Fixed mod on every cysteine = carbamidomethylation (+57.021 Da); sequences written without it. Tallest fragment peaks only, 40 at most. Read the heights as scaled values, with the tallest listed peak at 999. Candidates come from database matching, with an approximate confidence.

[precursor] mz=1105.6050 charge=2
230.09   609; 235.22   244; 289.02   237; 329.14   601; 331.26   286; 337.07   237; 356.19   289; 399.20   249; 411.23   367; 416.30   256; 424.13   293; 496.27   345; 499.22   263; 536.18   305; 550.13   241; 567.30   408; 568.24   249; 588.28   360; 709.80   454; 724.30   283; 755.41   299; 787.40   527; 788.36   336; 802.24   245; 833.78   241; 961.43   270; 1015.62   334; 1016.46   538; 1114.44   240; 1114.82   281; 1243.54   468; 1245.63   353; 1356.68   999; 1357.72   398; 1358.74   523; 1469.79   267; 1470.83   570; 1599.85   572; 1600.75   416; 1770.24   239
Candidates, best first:
- DNVIGLEIIEVVEQAAIASAR [almost certain, 99%]
Calculated mass: 2209.1954 Da
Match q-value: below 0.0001
Peak labels: 230.09: b2; 329.14: b3; 424.13: b4-H2O; 499.22: b5; 588.28: y6; 724.30: b7-NH3; 787.40: y8; 788.36: y8 13C; 1015.62: y10; 1114.44: y11; 1243.54: y12; 1356.68: y13; 1357.72: y13 13C; 1469.79: y14

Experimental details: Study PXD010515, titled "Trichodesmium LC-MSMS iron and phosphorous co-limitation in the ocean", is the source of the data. The origin of the sample is Trichodesmium erythraeum IMS101. Proteins extracted, embedded in polyacrylamide tube gel, reduced, alkylated, trypsin digested, peptides extracted; label-free LC-MS/MS on Orbitrap Fusion. Experimental condition: strain: IMS101. The protease used was trypsin. Tandem mass spectra were obtained on Orbitrap Fusion. Fragment tolerance: 0.5 m/z.